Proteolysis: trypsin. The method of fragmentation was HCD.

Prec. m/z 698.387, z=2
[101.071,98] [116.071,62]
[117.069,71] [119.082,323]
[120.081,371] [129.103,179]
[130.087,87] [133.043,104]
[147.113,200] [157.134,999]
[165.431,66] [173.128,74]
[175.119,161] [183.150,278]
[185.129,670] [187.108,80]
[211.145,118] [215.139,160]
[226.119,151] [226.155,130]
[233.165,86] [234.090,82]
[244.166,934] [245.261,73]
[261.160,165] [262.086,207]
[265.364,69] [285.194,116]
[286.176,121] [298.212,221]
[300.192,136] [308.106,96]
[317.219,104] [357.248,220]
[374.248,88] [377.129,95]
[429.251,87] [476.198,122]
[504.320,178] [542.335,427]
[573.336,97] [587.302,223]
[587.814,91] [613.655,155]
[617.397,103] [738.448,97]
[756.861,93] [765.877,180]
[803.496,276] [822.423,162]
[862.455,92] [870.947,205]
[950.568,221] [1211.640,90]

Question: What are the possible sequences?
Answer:
1) ALTC(+57.02)FSVLFLPK (firm, 99%)

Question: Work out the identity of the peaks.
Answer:
ion	m/z
imm F	120.081
y1-H2O	129.103
y1-NH3	130.087
imm C(cam)	133.043
y1	147.113
a2	157.134
internal LP-CO	183.150
b2	185.129
internal SV	187.108
internal LP	211.145
internal LT	215.139
y2-H2O	226.155
internal LF-CO	233.165
internal TC(+57.02)-CO	234.090
y2	244.166
internal LF	261.160
internal TC(+57.02)	262.086
b3	286.176
internal SVL	300.192
internal C(+57.02)F	308.106
y3	357.248
y4	504.320
y5	617.397
y7	803.496
y8	950.568
y10	1211.640

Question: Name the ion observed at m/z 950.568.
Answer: Identity of m/z 950.568: y8 - the last 8 residues (FSVLFLPK), charge 1+.

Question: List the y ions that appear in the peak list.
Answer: y1, y2, y3, y4, y5, y7, y8 and y10.

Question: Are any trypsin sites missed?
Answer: No.